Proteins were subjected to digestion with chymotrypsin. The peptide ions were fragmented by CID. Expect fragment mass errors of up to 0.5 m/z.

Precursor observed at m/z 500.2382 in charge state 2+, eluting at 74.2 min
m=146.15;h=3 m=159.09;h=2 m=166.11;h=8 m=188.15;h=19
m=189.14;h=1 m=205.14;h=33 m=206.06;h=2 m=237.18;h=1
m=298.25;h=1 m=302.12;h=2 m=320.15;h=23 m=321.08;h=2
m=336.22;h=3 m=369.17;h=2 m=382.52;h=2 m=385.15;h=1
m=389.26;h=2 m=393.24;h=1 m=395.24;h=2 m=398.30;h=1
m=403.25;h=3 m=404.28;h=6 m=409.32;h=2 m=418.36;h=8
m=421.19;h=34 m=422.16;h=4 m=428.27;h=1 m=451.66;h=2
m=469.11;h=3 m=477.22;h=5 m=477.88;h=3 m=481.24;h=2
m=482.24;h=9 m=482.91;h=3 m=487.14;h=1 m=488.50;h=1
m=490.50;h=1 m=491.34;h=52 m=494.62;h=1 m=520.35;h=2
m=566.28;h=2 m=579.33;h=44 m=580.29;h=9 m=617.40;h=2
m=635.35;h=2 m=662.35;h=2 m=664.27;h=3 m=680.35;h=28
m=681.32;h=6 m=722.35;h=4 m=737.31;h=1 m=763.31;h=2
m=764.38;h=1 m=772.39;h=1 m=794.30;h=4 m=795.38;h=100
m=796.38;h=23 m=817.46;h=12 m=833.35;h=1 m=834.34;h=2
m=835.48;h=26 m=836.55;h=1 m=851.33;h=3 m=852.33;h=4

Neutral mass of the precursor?
998.462 Da, i.e. (m/z − 1.00728) × 2.

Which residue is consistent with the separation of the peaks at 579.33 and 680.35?
Subtraction gives 101.02, which matches the residue mass of threonine (T) (101.05).

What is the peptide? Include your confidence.
HVVGWTDW (0.99)

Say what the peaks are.
b7 at 795.38 | parent-H2O 2+ at 491.34 | b5 at 579.33 | y3 at 421.19 | y1 at 205.14 | b6 at 680.35 | b7 13C at 796.38 | y2 at 320.15 | b4-H2O 2+ or y1-NH3 at 188.15 | b5 13C at 580.29 | b6 13C at 681.32 | y3 13C at 422.16 | y3-H2O at 403.25 | y5 at 664.27 | b3 at 336.22 | b6-H2O at 662.35 | y2-H2O at 302.12 | imm(W) at 159.09

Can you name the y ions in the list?
y1, y2, y3 and y5.

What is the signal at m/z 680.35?
At m/z 680.35: b6, corresponding to the first 6 residues (HVVGWT), charge 1+.